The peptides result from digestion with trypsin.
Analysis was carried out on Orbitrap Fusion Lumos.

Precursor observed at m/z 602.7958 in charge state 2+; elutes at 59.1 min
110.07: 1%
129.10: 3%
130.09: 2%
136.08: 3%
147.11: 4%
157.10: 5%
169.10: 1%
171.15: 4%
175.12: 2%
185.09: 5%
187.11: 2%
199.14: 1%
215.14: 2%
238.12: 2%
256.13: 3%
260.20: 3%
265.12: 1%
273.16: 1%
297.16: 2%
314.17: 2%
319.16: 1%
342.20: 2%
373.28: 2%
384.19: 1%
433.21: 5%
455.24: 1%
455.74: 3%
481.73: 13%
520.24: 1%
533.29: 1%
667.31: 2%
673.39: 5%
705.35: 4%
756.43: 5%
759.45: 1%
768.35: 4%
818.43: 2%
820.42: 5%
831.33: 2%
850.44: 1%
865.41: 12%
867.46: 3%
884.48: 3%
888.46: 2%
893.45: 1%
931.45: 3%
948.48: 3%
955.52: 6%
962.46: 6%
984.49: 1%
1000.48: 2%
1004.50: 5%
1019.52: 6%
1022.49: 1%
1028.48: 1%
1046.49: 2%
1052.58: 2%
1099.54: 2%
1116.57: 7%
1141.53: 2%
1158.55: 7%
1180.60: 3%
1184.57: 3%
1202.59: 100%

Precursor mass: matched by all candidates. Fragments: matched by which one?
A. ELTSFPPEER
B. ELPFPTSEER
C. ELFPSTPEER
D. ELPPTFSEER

D, ELPPTFSEER. Counting the matched b and y ions gives 4 for A, 6 for B, 4 for C and 8 for D.

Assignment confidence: near certain, 99%
Marked peaks: 175.12: y1 +R | 433.21: y3 +EE | 520.24: y4 +S | 667.31: y5 +F | 768.35: y6 +T | 865.41: y7 +P | 962.46: y8 +P | 481.73: y8^2 | 215.14: a2